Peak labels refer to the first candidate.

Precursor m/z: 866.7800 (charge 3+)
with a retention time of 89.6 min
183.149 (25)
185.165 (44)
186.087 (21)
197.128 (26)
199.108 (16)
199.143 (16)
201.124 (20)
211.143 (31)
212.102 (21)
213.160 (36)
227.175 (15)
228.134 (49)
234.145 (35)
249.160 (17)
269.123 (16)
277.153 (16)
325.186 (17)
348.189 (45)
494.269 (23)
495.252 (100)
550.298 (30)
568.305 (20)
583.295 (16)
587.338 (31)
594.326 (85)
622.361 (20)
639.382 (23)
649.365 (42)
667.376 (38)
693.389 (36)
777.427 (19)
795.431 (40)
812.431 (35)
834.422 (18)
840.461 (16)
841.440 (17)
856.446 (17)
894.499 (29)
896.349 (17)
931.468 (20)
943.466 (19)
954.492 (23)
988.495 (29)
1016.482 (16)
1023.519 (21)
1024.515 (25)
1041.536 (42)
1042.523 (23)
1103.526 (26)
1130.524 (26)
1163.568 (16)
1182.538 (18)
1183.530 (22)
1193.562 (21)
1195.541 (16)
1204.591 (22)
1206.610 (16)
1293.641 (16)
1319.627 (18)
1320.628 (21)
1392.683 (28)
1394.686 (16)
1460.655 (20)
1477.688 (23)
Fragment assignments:
* 234.15 = y_2 +SK
* 348.19 = y_3 +N
* 495.25 = y_4 +F
* 594.33 = y_5 +V
* 693.39 = y_6 +V
* 840.46 = y_7 +F
* 954.49 = y_8 +N
* 1041.54 = y_9 +S
* 1204.59 = y_10 +Y
* 1319.63 = y_11 +D
* 1477.69 = y_13 +GT
* 568.31 = b_7
* 667.38 = b_8 +V
* 795.43 = b_10 +GA
* 894.50 = b_11 +V
* 1023.52 = y_9-H2O
* 1024.52 = y_9-NH3
* 1460.66 = y_13-NH3
* 550.30 = b_7-H2O
* 649.37 = b_8-H2O
* 777.43 = b_10-H2O
* 639.38 = a_8
* 183.15 = internal PL-CO
* 185.17 = internal LV-CO
* 186.09 = internal QG
* 199.14 = internal VV
* 211.14 = internal PL
* 212.10 = internal GGP
* 213.16 = internal LV
* 228.13 = internal VQ
* 325.19 = internal GGPL
* 1320.63 = y_11 13C
Match: TAAGGPLVGAVVQGTDYSNFVVFNSK
Probability: 99%
Modifications: none | Elemental formula: C117H180N30O37 | Mass error: +2.2 ppm | Share of listed intensity explained: 61% | Bond coverage: 15 of 25 | Protein's organism: Ovis aries | Residues whose order the peaks leave open: T1-L7, G9-A10, V12-Q13, G14-T15, S25-K26

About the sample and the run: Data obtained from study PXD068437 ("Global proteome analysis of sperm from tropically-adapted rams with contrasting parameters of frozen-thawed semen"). This one is from Ovis aries. Conditions of this sample: strain: hair sheep. Protease for the digest: trypsin. Tandem mass spectra were obtained on Q Exactive Plus.